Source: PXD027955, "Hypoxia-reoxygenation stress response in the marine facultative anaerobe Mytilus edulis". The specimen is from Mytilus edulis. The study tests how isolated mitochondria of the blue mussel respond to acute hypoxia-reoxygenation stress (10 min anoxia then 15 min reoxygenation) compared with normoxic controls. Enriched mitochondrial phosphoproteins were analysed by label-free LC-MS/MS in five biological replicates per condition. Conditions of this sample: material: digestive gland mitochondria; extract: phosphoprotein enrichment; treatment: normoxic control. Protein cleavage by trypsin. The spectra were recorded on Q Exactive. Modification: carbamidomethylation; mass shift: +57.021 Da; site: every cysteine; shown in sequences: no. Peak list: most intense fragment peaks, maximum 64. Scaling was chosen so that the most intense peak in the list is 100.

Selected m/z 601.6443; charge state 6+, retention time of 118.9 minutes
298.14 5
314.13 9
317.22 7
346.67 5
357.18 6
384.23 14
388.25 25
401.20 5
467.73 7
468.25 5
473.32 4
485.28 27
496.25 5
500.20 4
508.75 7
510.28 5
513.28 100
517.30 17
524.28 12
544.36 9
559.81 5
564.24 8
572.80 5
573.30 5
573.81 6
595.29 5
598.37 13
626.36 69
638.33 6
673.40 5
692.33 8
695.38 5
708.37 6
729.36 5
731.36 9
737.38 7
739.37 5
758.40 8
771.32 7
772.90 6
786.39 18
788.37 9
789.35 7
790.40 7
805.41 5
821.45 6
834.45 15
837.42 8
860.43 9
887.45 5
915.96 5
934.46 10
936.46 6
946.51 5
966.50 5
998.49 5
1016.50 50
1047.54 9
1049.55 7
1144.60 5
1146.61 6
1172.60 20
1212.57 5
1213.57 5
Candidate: RLNELCPEAEHKLEIVEADLTKPESWEAAVK, probability 99%
Mods: only the fixed ones | Error: -0.6 ppm | Intensity explained: 69% | Taxon: Mytilus edulis | Neutral mass: 3603.822 Da
Identified fragments: 298.14 internal PEA; 314.13 internal PES; 317.22 y3; 357.18 internal LNE; 384.23 b3; 388.25 y4; 401.20 internal ADLT; 485.28 a4; 496.25 b4-17; 508.75 y9^2; 513.28 b4; 517.30 y5; 564.24 internal PEAEH; 572.80 y10^2; 573.30 y10^2 13C; 573.81 y10^2 13C2; 598.37 a5; 626.36 b5; 692.33 internal PEAEHK; 737.38 y13^2; 739.37 b12^2; 758.40 a6; 772.90 y14^2; 786.39 b6; 790.40 y7; 837.42 y15^2; 860.43 b14^2; 966.50 b16^2; 998.49 y9-18; 1016.50 y9; 1144.60 y10; 1212.57 b10; 1213.57 b10 13C